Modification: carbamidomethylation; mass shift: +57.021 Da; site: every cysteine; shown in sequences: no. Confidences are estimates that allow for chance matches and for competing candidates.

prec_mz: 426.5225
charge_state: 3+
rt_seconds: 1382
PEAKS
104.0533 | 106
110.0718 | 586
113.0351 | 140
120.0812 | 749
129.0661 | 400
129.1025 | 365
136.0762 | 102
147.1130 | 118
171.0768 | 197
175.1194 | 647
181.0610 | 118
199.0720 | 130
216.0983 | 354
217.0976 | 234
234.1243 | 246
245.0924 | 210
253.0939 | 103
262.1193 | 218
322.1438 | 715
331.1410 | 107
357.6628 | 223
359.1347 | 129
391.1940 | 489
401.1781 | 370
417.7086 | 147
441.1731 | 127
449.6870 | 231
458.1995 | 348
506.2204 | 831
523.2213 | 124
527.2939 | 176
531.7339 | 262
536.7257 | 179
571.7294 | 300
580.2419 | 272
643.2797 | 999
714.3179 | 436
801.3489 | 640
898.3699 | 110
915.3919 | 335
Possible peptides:
- TNFNSAHDTDR: very high, 99%
PTMs: none
Precursor mass error: +1.9 ppm
Intensity explained: 75%
Species: Homo sapiens
Neutral mass: 1276.546 Da
Order not shown by the fragments: T1-N2, T9-D10
Ion assignments: imm. H (110.0718), imm. F (120.0812), y1 (175.1194), b2-17 (199.0720), b2 (216.0983), int(NF-28) (234.1243), int(HD) (253.0939), int(NF) (262.1193), y5^2 (322.1438), y6^2 (357.6628), y3 (391.1940), y7^2 (401.1781), y8-17^2 (449.6870), y8^2 (458.1995), y4 (506.2204), y9-17^2 (523.2213), y9^2 (531.7339), y10-17^2 (580.2419), y5 (643.2797), y6 (714.3179), y7 (801.3489), y8-17 (898.3699), y8 (915.3919)

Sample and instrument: Source species: Homo sapiens. Sample details: material: stimulated saliva; extract: LysC and trypsin digest; method: nano-LC C18 reversed phase, Q Exactive HF, top12 DDA HCD. Fragmentation technique: HCD.